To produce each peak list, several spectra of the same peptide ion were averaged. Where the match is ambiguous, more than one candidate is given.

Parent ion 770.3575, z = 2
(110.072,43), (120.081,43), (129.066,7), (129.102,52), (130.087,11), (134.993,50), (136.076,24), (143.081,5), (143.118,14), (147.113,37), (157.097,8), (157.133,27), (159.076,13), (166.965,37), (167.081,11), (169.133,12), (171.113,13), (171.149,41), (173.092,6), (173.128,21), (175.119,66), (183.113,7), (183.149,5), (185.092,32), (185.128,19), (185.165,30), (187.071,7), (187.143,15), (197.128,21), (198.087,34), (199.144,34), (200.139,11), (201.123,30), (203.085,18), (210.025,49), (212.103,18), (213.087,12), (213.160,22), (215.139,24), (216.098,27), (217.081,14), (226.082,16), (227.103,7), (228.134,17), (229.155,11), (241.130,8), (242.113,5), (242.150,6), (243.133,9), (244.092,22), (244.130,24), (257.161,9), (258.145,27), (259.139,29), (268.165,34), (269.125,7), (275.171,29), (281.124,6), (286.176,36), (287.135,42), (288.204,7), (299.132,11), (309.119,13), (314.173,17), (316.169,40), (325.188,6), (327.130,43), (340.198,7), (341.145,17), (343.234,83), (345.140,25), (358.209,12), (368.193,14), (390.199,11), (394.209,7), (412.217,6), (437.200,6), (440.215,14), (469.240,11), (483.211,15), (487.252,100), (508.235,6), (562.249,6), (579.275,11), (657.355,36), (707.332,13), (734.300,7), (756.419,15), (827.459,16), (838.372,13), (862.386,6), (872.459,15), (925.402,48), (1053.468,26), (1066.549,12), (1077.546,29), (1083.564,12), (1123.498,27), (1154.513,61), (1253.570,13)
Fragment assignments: y1 (175.119) | y3 (437.200) | y4 (508.235) | y5 (579.275) | y6 (707.332) | y7 (838.372) | y8 (925.402) | y9 (1053.468) | y10 (1154.513) | y11 (1253.570) | b2 (159.076) | b3 (216.098) | b4 (287.135) | b6 (487.252) | y5-NH3 (562.249) | b3-H2O (198.087) | b4-H2O (269.125) | b5-H2O (368.193) | b6-H2O (469.240) | a4 (259.139) | internal GAV (228.134)
Shortlist: {"GTGAVTQSMQAAMMR": "99%"}
Mods: none; Chemical formula: C60H106N20O21S3; Monoisotopic mass: 1538.7004 Da; Source protein: Tryptophanase (tnaA, P0A853); Residues: 55-69; Species: Escherichia coli; Residues whose order the peaks leave open: G1-T2

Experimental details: This one is from Escherichia coli. Dissociation method: HCD.